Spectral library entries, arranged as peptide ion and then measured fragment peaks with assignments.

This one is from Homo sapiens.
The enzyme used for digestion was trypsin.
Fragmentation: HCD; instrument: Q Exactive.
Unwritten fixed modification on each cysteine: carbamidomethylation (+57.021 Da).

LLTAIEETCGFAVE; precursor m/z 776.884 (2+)
120.081: 999 (Imm-F)
129.102: 124
130.050: 94 (y1-H2O)
130.065: 113
136.076: 122
143.118: 165 (internal AV-CO)
148.060: 604 (y1)
159.091: 103
171.113: 195 (internal AV)
177.102: 79
199.180: 208 (a2)
227.175: 207 (b2)
247.129: 688 (y2)
276.134: 68 (internal GFA)
286.175: 71 (internal LTA)
310.213: 64 (b3-H2O)
318.165: 76 (y3)
328.223: 95 (b3)
381.249: 160 (b4-H2O)
399.260: 254 (b4)
436.167: 59 (internal CGFA)
464.752: 329
484.349: 74 (a5)
494.334: 69 (b5-H2O)
499.264: 113
512.344: 189 (b5)
528.304: 69
537.214: 57
566.367: 66
641.386: 106 (b6)
657.347: 67
696.262: 72
733.392: 67
733.719: 64
770.429: 114 (b7)
771.729: 78
772.066: 65
795.295: 117
845.090: 137
845.428: 132
853.467: 71 (b8-H2O)
871.478: 98 (b8)
883.436: 146
883.768: 147
907.114: 145
907.446: 105
908.379: 73
945.143: 57
979.464: 72
997.520: 102
1009.431: 62
1013.502: 61 (b9-H2O)
1031.506: 70 (b9)
1070.522: 155 (b10-H2O)
1080.470: 94
1088.531: 464 (b10)
1104.504: 56
1122.517: 63
1193.551: 78
1207.611: 73
1217.587: 104 (b11-H2O)
1235.602: 187 (b11)
1288.627: 117 (b12-H2O)
1306.638: 176 (b12)
Confidence: very high, 99%